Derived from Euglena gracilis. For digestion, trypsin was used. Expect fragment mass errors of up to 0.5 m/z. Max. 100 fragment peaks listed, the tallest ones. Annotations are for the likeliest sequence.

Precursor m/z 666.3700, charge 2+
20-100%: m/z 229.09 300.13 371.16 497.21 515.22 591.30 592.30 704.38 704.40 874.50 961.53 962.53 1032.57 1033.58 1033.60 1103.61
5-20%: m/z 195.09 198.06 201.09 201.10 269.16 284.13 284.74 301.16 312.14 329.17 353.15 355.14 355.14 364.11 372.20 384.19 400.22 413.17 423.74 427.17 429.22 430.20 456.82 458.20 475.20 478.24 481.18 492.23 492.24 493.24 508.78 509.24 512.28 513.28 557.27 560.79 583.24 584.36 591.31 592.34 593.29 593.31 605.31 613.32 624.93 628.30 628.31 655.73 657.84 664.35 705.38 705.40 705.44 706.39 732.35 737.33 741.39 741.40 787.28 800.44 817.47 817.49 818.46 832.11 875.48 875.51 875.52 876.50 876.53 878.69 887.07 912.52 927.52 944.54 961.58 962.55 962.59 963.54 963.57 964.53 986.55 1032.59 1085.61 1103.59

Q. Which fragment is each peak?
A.
- 329.17: y3 +GPR
- 492.23: y4 +Y
- 591.30: y5 +V
- 704.40: y6 +I
- 817.47: y7 +I
- 874.50: y8 +G
- 961.53: y9 +S
- 1032.57: y10 +A
- 1103.61: y11 +A
- 229.09: b2 +DL
- 300.13: b3 +A
- 371.16: b4 +A
- 458.20: b5 +S
- 515.22: b6 +G
- 628.31: b7 +I
- 741.40: b8 +I
- 312.14: y3-NH3
- 475.20: y4-NH3
- 800.44: y7-NH3
- 944.54: y9-NH3
- 1085.61: y11-H2O
- 353.15: b4-H2O
- 497.21: b6-H2O
- 201.09: a2
- 372.20: b4+i
- 705.38: y6+i
- 875.48: y8+i

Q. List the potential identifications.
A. DLAASGIIVYGPR
Confidence in the match: very high
Other contenders: n/a

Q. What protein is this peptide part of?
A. Sedoheptulose-1,7-bisphosphatase, chloroplastic (SBP, A3QSS1), residues 276 to 288.

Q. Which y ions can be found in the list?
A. y3, y4, y5, y6, y7, y8, y9, y10 and y11.

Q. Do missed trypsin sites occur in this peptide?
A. The peptide contains none.